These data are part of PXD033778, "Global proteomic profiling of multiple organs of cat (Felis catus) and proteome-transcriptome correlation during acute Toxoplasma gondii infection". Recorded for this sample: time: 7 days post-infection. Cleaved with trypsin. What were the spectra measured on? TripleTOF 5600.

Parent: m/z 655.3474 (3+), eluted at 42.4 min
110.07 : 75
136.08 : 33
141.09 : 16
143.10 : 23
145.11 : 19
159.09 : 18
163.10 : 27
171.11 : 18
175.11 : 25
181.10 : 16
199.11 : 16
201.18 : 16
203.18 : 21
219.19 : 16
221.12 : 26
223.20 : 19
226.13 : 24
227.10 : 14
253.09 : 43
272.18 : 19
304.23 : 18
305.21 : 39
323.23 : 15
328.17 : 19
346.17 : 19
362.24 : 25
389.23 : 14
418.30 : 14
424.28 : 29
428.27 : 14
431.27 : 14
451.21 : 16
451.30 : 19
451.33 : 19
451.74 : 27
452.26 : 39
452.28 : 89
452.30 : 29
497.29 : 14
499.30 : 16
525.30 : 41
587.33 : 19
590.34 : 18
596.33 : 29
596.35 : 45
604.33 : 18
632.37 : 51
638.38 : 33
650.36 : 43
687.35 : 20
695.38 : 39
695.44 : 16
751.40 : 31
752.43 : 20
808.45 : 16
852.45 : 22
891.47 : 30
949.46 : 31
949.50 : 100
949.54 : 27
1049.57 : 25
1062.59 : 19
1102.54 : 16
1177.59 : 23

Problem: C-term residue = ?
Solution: Arginine (R).

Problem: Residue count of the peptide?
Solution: The peptide is 14 residues long.

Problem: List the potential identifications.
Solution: (itraq8)-FPTHDLPTFIQMGR
Assignment confidence: almost certain, 99%
Competing matches: none found

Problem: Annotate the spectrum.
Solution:
| m/z | ion |
|---|---|
| 110.07 | immonium H |
| 424.28 | a1 |
| 451.74 | b5^2+ |
| 452.28 | b1 |
| 604.33 | y5 |
| 632.37 | b3-H2O |
| 751.40 | y6 |
| 852.45 | y7 |
| 949.50 | y8 |
| 1062.59 | y9 |
| 1177.59 | y10 |

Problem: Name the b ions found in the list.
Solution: b1 and b5.

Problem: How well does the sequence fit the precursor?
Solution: That is an error of -4.5 ppm, since the calculated m/z is 655.3504.